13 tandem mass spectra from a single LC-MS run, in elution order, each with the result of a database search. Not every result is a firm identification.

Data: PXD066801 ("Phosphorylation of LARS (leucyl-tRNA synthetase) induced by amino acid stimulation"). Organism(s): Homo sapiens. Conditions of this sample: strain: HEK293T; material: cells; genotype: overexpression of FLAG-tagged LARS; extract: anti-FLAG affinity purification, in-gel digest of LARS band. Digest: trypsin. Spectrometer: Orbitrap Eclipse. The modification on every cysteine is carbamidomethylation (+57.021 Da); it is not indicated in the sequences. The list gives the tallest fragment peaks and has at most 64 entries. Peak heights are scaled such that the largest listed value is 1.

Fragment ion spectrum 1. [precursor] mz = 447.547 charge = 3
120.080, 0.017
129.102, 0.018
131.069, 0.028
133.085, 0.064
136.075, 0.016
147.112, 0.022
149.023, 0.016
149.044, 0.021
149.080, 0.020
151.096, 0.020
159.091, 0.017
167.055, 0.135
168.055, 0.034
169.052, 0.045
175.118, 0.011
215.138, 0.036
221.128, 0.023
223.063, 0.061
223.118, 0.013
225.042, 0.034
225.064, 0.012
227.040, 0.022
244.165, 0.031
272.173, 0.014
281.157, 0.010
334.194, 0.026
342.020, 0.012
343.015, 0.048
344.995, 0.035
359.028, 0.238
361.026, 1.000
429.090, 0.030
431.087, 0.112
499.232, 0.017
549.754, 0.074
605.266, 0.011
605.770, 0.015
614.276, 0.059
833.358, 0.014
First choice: LETFCEETRR, 90%
Modifications: only the fixed ones | Formula: C55H89N17O20S | Intensity explained: 11% | Measured neutral mass: 1339.619 Da | Cleavage: one end was not made by the enzyme
Annotation:
ion	m/z
F immonium	120.08
y1	175.12
a2	215.14
y4^2	281.16
y7^2	499.23
y8^2	549.75
y9-H2O^2	605.27
y9-NH3^2	605.77
y9^2	614.28
y6-NH3	833.36

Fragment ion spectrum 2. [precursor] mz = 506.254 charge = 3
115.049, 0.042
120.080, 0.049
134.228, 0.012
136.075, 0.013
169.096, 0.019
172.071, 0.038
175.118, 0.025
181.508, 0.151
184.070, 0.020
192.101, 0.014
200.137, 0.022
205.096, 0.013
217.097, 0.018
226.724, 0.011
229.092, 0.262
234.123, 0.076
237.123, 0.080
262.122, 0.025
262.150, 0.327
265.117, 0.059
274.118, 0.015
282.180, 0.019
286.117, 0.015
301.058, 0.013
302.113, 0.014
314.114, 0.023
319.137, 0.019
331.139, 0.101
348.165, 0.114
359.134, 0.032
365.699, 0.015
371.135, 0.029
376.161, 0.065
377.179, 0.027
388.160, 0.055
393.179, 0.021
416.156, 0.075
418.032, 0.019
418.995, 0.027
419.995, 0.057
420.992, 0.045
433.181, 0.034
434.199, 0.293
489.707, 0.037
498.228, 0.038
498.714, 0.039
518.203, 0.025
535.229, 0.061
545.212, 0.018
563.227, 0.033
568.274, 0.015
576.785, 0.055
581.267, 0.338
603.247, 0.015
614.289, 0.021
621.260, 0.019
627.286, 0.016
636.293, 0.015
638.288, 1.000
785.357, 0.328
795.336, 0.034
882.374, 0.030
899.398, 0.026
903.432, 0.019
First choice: no peptide assigned
Measured neutral mass: 1515.740 Da

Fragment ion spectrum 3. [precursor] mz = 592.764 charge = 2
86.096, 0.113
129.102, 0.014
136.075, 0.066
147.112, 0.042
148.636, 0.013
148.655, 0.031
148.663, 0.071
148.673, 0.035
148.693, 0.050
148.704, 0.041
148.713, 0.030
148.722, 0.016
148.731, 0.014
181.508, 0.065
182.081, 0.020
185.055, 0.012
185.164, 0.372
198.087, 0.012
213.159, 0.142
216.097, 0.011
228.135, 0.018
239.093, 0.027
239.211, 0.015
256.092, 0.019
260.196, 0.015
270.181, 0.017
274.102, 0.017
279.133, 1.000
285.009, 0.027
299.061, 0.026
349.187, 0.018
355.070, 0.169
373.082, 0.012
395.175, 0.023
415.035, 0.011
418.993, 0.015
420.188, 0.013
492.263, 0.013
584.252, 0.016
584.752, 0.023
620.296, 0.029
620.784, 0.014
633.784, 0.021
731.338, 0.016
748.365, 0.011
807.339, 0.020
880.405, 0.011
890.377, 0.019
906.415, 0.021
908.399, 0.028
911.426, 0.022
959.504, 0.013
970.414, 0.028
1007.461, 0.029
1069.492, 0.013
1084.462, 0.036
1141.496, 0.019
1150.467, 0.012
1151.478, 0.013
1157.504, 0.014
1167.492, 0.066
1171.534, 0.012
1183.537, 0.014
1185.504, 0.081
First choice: DSAYQSITHY, 90%
Modifications: none | Formula: C52H73N13O19 | Intensity explained: 12% | Measured neutral mass: 1183.513 Da | Cleavage: one end was not made by the enzyme
Annotation:
ion	m/z
L/I immonium	86.10
Y immonium	136.08
y1	182.08
b2-H2O	185.06
b3-H2O	256.09
b3	274.10
y3	420.19
prec-NH3^2	584.25
prec-NH3^2 iso1	584.75
y5	620.30
y6-NH3	731.34
y6	748.37
y7	911.43
y9	1069.49

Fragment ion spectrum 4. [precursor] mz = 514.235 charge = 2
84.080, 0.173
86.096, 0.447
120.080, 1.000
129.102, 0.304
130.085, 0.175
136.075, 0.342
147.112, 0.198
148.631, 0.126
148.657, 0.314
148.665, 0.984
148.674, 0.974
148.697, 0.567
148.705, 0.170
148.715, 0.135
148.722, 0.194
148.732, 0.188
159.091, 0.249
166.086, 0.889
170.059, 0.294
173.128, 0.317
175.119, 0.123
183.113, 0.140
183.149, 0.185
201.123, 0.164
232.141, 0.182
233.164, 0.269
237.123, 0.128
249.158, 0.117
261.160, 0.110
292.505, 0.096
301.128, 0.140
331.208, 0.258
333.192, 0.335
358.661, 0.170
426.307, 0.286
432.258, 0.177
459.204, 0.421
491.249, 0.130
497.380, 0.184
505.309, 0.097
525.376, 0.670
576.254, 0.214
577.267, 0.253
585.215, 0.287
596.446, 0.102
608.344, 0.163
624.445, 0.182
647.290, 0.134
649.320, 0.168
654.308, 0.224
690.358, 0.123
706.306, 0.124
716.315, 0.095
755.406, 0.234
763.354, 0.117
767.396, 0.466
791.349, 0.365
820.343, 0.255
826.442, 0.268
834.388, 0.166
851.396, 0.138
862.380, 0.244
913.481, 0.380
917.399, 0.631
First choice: HYQFASGAF, 98%
Modifications: none | Formula: C49H62N12O13 | Intensity explained: 23% | Measured neutral mass: 1026.455 Da | Cleavage: one end was not made by the enzyme
Annotation:
ion	m/z
F immonium	120.08
Y immonium	136.08
y1	166.09
y2	237.12
b2	301.13
b6-H2O^2	358.66
b4	576.25
b5	647.29
b6-H2O	716.32
a7	763.35
b7	791.35
a8	834.39
b8	862.38

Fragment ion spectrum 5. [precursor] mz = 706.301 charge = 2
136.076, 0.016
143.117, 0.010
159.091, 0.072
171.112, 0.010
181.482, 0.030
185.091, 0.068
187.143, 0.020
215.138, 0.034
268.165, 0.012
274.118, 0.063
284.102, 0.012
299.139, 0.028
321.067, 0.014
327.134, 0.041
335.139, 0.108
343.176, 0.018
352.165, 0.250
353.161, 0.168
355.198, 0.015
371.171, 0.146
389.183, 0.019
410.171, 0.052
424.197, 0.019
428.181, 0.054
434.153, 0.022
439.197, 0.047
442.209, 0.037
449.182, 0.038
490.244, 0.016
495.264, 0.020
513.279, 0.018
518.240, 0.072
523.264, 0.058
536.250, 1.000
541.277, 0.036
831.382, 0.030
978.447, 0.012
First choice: CCLFPFGLHCT, 60%; else something unlisted, 40%
Measured neutral mass: 1410.587 Da
Annotation:
ion	m/z
b2	321.07
b3	434.15
y7	831.38
y8	978.45

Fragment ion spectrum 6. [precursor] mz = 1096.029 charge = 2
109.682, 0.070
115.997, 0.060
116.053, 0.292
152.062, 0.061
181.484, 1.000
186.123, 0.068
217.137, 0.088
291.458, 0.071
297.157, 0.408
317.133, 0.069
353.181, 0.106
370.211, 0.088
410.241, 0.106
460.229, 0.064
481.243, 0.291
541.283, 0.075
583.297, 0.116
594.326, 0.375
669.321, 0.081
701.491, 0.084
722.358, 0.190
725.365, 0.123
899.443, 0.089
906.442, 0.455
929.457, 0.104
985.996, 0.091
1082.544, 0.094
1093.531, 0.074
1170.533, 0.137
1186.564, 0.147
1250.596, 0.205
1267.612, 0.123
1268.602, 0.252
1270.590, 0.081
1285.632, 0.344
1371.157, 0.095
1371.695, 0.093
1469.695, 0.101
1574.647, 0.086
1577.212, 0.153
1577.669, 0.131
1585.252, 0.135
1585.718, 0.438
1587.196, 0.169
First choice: MGQLGLGNQTDAVPSPAQIMY, 90%
Modifications: none | Formula: C94H151N25O31S2 | Intensity explained: 43% | Measured neutral mass: 2190.043 Da | Cleavage: one end was not made by the enzyme
Annotation:
ion	m/z
PAQ internal	297.16
b3	317.13
PSPA internal	353.18
PAQI internal	410.24
PSPAQ internal	481.24
PAQIM internal	541.28
b6-NH3	583.30
PSPAQI internal	594.33
y6	722.36
b9	899.44
y8	906.44
b12	1186.56
b13-H2O	1267.61
b13-NH3	1268.60
b13	1285.63
b15	1469.70

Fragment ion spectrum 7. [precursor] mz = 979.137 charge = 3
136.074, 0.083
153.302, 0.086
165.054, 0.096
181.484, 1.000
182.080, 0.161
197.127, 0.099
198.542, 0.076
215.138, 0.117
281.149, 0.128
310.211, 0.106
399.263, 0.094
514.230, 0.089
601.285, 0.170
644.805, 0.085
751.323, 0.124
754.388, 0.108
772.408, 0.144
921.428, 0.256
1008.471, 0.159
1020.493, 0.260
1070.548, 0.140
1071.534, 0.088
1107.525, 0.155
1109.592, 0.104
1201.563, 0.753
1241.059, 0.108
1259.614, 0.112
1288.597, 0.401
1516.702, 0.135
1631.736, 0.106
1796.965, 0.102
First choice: LTLACGGVALNSFDDLSPDCLGHAGLVY, 90%
Modifications: only the fixed ones | Formula: C128H199N33O42S2 | Intensity explained: 50% | Measured neutral mass: 2934.389 Da | Cleavage: one end was not made by the enzyme
Annotation:
ion	m/z
Y immonium	136.07
y1	182.08
b2-H2O	197.13
b2	215.14
y2	281.15
b3-H2O	310.21
b4	399.26
y11^2	601.29
y12^2	644.81
b8-H2O	754.39
b8	772.41
b11	1070.55
y11	1201.56
y12	1288.60
y14	1516.70
y15	1631.74

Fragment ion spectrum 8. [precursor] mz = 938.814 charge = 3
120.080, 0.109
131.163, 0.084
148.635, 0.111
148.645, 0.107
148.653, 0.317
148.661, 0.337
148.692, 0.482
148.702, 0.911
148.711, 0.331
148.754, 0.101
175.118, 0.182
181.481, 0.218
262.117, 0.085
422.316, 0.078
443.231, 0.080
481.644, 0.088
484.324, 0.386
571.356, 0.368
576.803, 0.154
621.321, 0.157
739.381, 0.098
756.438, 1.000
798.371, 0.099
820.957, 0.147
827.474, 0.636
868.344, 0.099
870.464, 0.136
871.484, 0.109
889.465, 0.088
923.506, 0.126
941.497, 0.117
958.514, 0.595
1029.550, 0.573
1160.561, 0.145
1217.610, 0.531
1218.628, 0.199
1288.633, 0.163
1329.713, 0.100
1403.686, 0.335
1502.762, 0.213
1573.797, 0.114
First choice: SVQSGNLALAASAAAVDAGMAMAGQSPVLR, 90%
Modifications: none | Formula: C117H200N36O40S2 | Intensity explained: 54% | Measured neutral mass: 2813.420 Da | Cleavage: one end was not made by the enzyme
Annotation:
ion	m/z
y1	175.12
y4	484.32
y5	571.36
b8-H2O	739.38
y7	756.44
y8	827.47
b9	870.46
b10-H2O	923.51
b10	941.50
y9	958.51
y10	1029.55
y12	1217.61
y13	1288.63
y14	1403.69
y15	1502.76
y16	1573.80

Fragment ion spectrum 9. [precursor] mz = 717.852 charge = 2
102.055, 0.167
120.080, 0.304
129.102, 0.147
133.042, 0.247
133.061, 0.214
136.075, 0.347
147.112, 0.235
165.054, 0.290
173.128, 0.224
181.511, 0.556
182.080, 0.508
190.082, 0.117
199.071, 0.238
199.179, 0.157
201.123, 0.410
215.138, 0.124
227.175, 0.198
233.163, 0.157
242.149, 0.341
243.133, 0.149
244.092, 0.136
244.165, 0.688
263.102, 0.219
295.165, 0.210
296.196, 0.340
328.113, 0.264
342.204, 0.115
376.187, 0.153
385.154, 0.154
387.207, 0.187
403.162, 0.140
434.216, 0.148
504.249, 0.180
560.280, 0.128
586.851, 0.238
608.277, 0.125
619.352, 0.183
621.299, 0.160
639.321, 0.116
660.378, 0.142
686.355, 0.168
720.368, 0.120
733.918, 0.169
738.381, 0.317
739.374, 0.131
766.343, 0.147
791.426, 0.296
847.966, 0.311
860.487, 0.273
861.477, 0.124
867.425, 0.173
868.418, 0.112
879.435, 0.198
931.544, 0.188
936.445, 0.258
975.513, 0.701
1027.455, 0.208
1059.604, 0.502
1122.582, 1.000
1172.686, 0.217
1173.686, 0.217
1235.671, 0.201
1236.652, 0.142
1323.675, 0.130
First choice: LQFSYVECLLY, 99%
Modifications: only the fixed ones | Formula: C68H99N13O19S | Intensity explained: 21% | Measured neutral mass: 1433.689 Da | Cleavage: one end was not made by the enzyme
Annotation:
ion	m/z
E immonium	102.06
F immonium	120.08
C(cam) immonium	133.04
Y immonium	136.08
y1	182.08
b2	242.15
y2	295.17
b5-H2O	621.30
b5	639.32
b6-H2O	720.37
b6	738.38
b7	867.43
b8	1027.46

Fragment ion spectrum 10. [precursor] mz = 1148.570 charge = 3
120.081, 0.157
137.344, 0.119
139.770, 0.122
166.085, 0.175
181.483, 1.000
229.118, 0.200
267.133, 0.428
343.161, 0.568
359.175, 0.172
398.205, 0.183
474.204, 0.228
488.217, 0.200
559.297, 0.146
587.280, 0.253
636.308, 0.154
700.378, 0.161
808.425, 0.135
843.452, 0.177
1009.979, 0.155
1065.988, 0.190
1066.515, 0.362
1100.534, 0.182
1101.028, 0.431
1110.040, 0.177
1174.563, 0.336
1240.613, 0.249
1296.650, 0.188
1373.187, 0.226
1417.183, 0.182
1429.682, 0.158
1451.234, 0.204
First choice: VENMIIPAQGHFGISAATGGLADDHDVLSFLTF, 60%; else something unlisted, 40%
Measured neutral mass: 3442.688 Da
Annotation:
ion	m/z
F immonium	120.08
y1	166.09
b2	229.12
y2	267.13
b3	343.16
NMI internal	359.18
b4	474.20
ENMI internal	488.22
b5	587.28
b6	700.38
b24-H2O^2	1174.56

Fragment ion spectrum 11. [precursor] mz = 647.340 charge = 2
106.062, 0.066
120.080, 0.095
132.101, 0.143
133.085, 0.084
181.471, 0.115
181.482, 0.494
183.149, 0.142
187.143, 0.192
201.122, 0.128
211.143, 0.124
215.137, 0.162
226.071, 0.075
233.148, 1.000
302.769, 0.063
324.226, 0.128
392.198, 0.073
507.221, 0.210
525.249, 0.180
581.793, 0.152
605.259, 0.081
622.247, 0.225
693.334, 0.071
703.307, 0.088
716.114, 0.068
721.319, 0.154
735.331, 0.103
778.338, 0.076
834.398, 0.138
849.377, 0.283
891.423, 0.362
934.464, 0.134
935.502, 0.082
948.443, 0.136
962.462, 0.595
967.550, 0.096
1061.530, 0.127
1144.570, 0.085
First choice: IPFFDDVGAVTL, 99%
Modifications: none | Formula: C62H92N12O18 | Intensity explained: 61% | Measured neutral mass: 1292.665 Da | Cleavage: one end was not made by the enzyme
Annotation:
ion	m/z
F immonium	120.08
y1	132.10
a2	183.15
VT internal	201.12
b2	211.14
y2-H2O	215.14
y2	233.15
PFF internal	392.20
PFFD internal	507.22
PFFDD internal	622.25
PFFDDV internal	721.32
b6	735.33
b7	834.40
b8	891.42
a9	934.46
b9	962.46
b10	1061.53
b11-H2O	1144.57

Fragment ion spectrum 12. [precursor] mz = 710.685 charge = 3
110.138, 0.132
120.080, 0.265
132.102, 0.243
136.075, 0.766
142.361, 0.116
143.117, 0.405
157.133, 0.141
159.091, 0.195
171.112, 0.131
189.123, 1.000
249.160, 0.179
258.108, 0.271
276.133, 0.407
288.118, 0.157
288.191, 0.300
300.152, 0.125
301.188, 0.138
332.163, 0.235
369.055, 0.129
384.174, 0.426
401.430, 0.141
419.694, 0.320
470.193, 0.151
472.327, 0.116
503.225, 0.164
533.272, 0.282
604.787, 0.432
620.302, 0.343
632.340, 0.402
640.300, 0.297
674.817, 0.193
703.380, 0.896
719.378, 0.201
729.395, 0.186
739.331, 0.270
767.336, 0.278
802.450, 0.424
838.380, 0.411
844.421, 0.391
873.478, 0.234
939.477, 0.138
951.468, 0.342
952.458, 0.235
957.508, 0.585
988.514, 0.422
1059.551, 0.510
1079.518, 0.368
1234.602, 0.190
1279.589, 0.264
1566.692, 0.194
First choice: FQSSAVM[Oxidation]ALQEASEAYLVGL, 99%
Modifications: oxidation on M7 | Formula: C94H148N22O32S | Intensity explained: 36% | Measured neutral mass: 2129.033 Da | Cleavage: one end was not made by the enzyme
Annotation:
ion	m/z
F immonium	120.08
y1	132.10
Y immonium	136.08
y2-H2O	171.11
y2	189.12
b2	276.13
EAS internal	288.12
y3	288.19
M[Oxidation]AL internal	332.16
b5-H2O	503.23
b6	620.30
b7	767.34
b8	838.38
b10	1079.52
b12	1279.59
b15	1566.69

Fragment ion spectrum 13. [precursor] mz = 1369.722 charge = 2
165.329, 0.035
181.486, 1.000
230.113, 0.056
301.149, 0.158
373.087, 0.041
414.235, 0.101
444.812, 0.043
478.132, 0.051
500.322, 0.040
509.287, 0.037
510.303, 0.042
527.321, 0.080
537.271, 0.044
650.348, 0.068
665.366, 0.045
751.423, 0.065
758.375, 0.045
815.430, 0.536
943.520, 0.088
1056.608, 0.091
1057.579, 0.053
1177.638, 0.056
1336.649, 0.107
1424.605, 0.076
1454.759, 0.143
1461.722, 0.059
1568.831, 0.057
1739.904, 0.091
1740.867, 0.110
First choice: TQAILLEMVGDLPDADIKPPENVLF, 90%
Modifications: none | Formula: C124H200N28O39S | Intensity explained: 44% | Measured neutral mass: 2737.429 Da | Cleavage: one end was not made by the enzyme
Annotation:
ion	m/z
b2	230.11
b3	301.15
b4	414.24
b5	527.32
PPENV internal	537.27
PPENVL internal	650.35
b7-H2O	751.42
y7	815.43
y8	943.52
y9	1056.61
y13	1454.76
y16	1739.90